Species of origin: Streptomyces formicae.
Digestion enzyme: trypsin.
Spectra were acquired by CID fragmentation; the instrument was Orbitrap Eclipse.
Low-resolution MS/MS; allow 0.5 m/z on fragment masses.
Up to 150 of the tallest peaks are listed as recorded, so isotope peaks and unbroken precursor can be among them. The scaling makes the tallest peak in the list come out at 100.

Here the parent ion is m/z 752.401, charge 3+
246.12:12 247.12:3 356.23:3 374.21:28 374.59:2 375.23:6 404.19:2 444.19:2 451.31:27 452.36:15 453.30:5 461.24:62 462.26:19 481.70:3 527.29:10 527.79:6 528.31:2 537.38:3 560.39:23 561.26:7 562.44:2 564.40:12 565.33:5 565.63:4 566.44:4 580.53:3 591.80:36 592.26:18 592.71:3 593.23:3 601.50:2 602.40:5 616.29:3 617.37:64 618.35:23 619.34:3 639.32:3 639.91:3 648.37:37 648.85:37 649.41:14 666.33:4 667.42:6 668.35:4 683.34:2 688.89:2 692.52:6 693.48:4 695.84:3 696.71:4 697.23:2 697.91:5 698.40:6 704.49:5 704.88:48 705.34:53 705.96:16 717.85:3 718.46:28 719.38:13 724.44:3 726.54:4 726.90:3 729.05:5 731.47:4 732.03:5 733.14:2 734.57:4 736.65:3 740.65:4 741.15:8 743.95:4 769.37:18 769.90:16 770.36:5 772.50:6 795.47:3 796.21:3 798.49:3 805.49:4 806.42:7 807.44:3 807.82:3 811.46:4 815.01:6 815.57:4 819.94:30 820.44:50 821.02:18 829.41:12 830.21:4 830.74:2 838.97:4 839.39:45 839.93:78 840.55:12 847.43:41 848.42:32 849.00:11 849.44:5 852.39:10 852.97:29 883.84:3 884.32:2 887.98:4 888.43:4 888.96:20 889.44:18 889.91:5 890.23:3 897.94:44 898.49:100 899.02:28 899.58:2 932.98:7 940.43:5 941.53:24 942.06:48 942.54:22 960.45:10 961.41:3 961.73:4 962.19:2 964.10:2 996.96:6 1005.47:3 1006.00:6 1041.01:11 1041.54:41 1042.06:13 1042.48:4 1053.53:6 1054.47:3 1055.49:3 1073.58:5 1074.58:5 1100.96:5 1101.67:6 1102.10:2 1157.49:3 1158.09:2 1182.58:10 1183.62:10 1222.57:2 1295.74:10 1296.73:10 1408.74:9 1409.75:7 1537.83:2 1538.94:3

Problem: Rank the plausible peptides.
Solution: {"(tmtpro)-FQGSTDIELIETGVSQAR": 0.99}

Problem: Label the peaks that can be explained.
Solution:
246.12: y2+
356.23: y3-H2O+
374.21: y3+
444.19: y4-NH3+
461.24: y4+
462.26: y4+ 13C
527.29: b7++
537.38: y10++
560.39: y5+
561.26: y5+ 13C
591.80: b8++
617.37: y6+
618.35: y6+ 13C
648.37: b9++
705.34: b10++
718.46: y7+
719.38: y7+ 13C
724.44: b4+
769.37: b11++
819.94: b12++
829.41: y8-H2O+ or y16-H2O++
839.39: b13-H2O++
847.43: y8+
888.96: b14-H2O++
897.94: b14++
940.43: b6+
941.53: b15++
960.45: y9+
961.41: y9+ 13C
1041.54: b17++
1053.53: b7+
1054.47: b7+ 13C
1073.58: y10+
1182.58: b8+
1295.74: b9+
1408.74: b10+
1409.75: b10+ 13C
1537.83: b11+
1538.94: b11+ 13C

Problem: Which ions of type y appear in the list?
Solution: y2, y3, y4, y5, y6, y7, y8, y9 and y10.

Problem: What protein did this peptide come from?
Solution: Putative, related to broad specificity phosphatase (KY5_2698c, A0A291Q871), residues 24 to 41.

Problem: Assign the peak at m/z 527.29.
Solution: m/z 527.29 is assigned as b7++, that is, the first 7 residues (FQGSTDI), charge 2+.